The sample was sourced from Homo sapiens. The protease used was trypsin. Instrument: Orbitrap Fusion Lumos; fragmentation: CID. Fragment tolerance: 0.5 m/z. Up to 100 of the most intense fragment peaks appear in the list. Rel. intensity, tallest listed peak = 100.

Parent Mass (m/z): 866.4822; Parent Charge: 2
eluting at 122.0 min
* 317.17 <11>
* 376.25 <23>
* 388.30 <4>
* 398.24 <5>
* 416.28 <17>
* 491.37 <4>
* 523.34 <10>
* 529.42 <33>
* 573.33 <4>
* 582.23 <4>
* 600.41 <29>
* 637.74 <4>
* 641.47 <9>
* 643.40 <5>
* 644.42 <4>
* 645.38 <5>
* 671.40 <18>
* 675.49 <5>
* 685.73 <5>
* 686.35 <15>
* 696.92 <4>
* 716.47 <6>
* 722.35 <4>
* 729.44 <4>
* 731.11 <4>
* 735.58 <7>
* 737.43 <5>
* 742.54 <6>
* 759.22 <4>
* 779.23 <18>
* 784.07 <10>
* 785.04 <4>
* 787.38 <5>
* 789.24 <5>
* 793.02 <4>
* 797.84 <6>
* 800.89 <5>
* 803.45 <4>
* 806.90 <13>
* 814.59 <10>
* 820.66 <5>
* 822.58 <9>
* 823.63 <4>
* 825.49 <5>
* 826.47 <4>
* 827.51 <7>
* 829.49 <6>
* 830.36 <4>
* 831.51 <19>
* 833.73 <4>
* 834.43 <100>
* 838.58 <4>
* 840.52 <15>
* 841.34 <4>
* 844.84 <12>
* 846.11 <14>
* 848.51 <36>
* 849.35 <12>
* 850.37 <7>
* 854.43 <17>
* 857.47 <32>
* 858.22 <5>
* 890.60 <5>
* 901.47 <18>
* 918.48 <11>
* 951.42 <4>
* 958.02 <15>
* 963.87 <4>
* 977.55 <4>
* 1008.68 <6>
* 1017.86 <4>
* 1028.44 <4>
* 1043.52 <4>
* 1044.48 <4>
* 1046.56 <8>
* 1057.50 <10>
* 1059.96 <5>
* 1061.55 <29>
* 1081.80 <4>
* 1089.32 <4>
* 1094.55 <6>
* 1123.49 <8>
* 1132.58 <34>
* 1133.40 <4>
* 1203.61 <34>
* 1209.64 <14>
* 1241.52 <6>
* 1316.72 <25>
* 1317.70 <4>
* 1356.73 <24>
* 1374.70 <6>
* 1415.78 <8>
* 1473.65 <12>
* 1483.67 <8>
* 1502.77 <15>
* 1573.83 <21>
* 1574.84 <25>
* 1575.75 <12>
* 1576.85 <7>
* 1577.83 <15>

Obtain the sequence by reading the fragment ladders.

For precursor m/z 866.4822 and charge 2+: neutral mass 1730.950 Da.

Reading the y ions from the C-terminus, with water plus a proton (19.018) as the start:
y1 376.25: +357.23 = K(+229.16)
y2 523.34: +147.09 = F
y3 686.35: +163.01 = Y
y4 814.59: +128.24 = Q
y5 901.47: +86.88 = S
y6 1061.55: +160.08 = C(+57.02)
y7 1132.58: +71.03 = A
y8 1203.61: +71.03 = A
y9 1316.72: +113.11 = L/I
y10 1415.78: +99.06 = V
Mass difference, last y ion to MH+: 316.18 = S with the terminal +229.16

From the N-terminus, the b series, with one proton (1.007) as its origin:
b1 317.17: +316.16 = S with the terminal +229.16
b2 416.28: +99.11 = V
b3 529.42: +113.14 = L/I
b4 600.41: +70.99 = A
b5 671.40: +70.99 = A
b6 831.51: +160.11 = C(+57.02)
b7 918.48: +86.97 = S
b8 1046.56: +128.08 = Q
b9 1209.64: +163.08 = Y
b10 1356.73: +147.09 = F
Interval from the last b ion to the full peptide (MH+ less H2O): 357.22 = K(+229.16)

So the match is [TMT6plex]-SVLAAC[Carbamidomethyl]SQYFK[TMT6plex], and its mass works out to 1730.943 Da. The mass differences alone cannot distinguish L from I.

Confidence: 99%
Peak identities: b1 at 317.17; y1 at 376.25; a2 at 388.30; b2-18 at 398.24; b2 at 416.28; y2 at 523.34; b3 at 529.42; b4 at 600.41; a5 at 643.40; b5 at 671.40; y3 at 686.35; a6 at 803.45; y4 at 814.59; b6 at 831.51; prec-18^2+ at 857.47; y5 at 901.47; b7 at 918.48; y6-18 at 1043.52; b8 at 1046.56; y6 at 1061.55; y7 at 1132.58; y7 isotope at 1133.40; y8 at 1203.61; b9 at 1209.64; y9 at 1316.72; y9 isotope at 1317.70; b10 at 1356.73; y10 at 1415.78